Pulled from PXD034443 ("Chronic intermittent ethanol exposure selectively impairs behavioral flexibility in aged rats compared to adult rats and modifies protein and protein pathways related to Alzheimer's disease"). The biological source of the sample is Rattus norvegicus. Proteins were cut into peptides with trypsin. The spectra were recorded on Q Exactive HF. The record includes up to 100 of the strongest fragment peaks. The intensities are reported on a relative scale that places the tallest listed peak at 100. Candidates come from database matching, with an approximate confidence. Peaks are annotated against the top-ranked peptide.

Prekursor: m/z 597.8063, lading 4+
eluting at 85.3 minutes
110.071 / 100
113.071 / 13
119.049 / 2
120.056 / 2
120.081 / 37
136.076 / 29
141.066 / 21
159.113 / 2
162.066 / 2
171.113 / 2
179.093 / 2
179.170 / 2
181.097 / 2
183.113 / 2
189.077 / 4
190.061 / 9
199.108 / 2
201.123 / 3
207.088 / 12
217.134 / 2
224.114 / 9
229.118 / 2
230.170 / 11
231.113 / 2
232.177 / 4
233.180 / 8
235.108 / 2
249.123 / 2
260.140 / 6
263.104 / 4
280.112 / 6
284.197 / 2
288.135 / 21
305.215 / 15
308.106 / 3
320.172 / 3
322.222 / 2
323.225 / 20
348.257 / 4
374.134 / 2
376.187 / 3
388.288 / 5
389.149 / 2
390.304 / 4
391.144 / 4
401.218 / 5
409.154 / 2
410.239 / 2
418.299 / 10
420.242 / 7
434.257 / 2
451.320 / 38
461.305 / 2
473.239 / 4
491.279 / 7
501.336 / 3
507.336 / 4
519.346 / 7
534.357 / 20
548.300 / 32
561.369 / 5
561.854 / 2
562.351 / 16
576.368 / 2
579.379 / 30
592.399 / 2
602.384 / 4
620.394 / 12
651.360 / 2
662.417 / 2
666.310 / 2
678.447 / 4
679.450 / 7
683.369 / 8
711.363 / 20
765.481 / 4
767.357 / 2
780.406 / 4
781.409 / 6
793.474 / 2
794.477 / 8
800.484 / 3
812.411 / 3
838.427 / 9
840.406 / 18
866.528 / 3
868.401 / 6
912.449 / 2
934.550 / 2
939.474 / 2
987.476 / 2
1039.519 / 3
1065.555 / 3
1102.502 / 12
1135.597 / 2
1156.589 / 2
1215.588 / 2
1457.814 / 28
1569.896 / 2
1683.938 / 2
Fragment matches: 120.081 imm. F, 136.076 imm. Y, 305.215 whole tag, 376.187 internal FDI, 389.149 internal DIC[+57.0215], 391.144 internal C[+57.0215]FT-H2O, 409.154 internal C[+57.0215]FT, 420.242 b1, 451.320 y1, 491.279 b2, 548.300 b3, 561.369 y2-H2O, 562.351 y2-NH3, 579.379 y2, 678.447 y3, 683.369 a4, 711.363 b4, 765.481 y4, 812.411 a5, 840.406 b5, 866.528 y5, 912.449 y12-NH3^2+, 987.476 b6, 1102.502 b7, 1215.588 b8
Best hit: [+304.2071]-DAGYEFDIC[+57.0215]FTSVQK[+304.2071], confident
Modifications: a TMTpro tag on the N-terminus, carbamidomethylation on C9 and a TMTpro tag on K15 | Error: -0.1 ppm | Intensity explained: 39% | Bond coverage: 13 of 14 | From protein: Phosphoglycerate mutase 1 (Pgam1, P25113) | Protein positions: 47-61 | Neutral mass: 2387.196 Da